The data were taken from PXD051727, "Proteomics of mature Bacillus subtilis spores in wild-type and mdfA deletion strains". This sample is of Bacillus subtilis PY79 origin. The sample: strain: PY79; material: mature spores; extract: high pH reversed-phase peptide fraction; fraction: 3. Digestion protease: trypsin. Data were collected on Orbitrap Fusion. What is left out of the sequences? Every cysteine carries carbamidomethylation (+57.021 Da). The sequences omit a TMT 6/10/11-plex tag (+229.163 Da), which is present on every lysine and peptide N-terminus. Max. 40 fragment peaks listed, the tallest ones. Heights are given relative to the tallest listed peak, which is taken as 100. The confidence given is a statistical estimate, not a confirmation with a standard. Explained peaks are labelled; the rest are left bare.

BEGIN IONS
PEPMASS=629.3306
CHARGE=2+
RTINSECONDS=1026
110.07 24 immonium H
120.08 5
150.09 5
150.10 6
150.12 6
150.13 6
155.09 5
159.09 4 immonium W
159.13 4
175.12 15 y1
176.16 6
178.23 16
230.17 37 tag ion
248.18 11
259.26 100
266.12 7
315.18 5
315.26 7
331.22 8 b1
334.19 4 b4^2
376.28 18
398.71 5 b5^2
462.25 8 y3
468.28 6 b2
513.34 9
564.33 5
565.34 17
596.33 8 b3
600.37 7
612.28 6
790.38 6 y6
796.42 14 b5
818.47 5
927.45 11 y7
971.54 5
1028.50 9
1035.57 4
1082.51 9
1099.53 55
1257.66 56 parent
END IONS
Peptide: THQAEWTR [firm]
Measured neutral mass: 1256.647 Da